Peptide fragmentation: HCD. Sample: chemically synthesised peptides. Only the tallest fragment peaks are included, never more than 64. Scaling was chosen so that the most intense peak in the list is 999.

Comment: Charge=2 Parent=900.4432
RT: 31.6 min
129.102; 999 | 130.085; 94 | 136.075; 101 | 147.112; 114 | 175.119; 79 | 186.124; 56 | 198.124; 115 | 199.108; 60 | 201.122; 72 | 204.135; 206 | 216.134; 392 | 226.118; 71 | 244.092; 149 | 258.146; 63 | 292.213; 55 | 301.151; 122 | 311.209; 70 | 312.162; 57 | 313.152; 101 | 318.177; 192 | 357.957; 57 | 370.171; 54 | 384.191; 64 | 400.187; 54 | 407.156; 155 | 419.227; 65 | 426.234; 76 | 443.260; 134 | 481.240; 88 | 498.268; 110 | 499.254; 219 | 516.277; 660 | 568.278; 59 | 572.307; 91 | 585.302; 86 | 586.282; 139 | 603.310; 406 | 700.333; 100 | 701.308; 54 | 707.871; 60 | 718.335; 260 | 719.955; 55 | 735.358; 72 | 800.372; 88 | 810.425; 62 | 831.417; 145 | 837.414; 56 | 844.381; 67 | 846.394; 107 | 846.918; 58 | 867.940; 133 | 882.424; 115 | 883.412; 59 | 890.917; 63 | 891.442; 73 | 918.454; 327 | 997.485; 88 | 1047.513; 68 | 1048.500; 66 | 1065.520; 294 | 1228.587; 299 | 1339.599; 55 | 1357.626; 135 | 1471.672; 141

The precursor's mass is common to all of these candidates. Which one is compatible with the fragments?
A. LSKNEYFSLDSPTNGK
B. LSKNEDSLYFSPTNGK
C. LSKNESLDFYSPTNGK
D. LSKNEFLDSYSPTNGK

(A)
b and y ions that find a matching peak: 19 for A, 13 for B, 13 for C and 13 for D.

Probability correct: 99%
Identified fragments: 129.102 -> y1-H2O | 130.085 -> y1-NH3 | 136.075 -> imm Y | 147.112 -> y1 | 186.124 -> y2-H2O | 198.124 -> internal SK-H2O | 199.108 -> internal PT | 201.122 -> b2 | 204.135 -> y2 | 216.134 -> internal SK | 244.092 -> internal NE | 301.151 -> y3-NH3 | 311.209 -> b3-H2O | 313.152 -> internal PTN | 318.177 -> y3 | 370.171 -> internal PTNG | 407.156 -> internal NEY | 419.227 -> y4 | 426.234 -> b4-NH3 | 443.260 -> b4 | 498.268 -> y5-H2O | 499.254 -> y5-NH3 | 516.277 -> y5 | 572.307 -> b5 | 585.302 -> y6-H2O | 586.282 -> y6-NH3 | 603.310 -> y6 | 700.333 -> y7-H2O | 701.308 -> y7-NH3 | 718.335 -> y7 | 735.358 -> b6 | 800.372 -> y14++ | 831.417 -> y8 | 882.424 -> b7 | 891.442 -> precursor-H2O++ | 918.454 -> y9 | 1047.513 -> y10-H2O | 1048.500 -> y10-NH3 | 1065.520 -> y10 | 1228.587 -> y11 | 1339.599 -> y12-H2O | 1357.626 -> y12 | 1471.672 -> y13